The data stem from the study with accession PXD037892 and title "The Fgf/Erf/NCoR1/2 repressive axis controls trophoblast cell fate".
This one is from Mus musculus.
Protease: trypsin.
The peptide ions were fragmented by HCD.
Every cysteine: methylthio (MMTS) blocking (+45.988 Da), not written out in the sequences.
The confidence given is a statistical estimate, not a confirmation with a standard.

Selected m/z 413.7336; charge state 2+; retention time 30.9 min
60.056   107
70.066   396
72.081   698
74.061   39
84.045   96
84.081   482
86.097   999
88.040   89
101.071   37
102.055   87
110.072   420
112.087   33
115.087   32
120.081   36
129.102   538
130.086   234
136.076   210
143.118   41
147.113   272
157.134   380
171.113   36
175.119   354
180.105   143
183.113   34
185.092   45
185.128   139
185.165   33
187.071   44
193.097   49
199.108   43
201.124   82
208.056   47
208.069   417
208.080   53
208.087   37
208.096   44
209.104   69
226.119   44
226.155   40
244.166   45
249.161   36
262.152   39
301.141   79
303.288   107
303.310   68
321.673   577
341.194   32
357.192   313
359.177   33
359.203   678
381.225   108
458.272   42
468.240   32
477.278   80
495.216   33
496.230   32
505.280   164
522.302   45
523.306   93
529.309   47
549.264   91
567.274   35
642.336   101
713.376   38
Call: IAHMNLK, probability 95%
Modifications: none
Intensity explained: 49%
Bonds covered: 5 of 6
Protein: Centromere-associated protein E (Cenpe, Q6RT24)
Position in protein: 1773-1779
Species: Mus musculus
Neutral mass: 825.453 Da
Fragment annotation: 147.113 (y1), 505.280 (y4), 642.336 (y5), 321.673 (y5++), 713.376 (y6), 357.192 (y6++), 185.128 (b2), 567.274 (b5), 129.102 (y1-H2O), 130.086 (y1-NH3), 549.264 (b5-H2O), 157.134 (a2), 359.177 (internal MNL), 496.230 (internal HMNL), 84.081 (immonium K-NH3), 86.097 (immonium L/I), 110.072 (immonium H)
Likely co-fragmented peptide: KPAPGAADAVPSR/3 at m/z 412.89, with 175.119 (y1), 226.155 (b2), 262.152 (y2), 359.203 (y3), 458.272 (y4), 522.302 (b6), 529.309 (y5)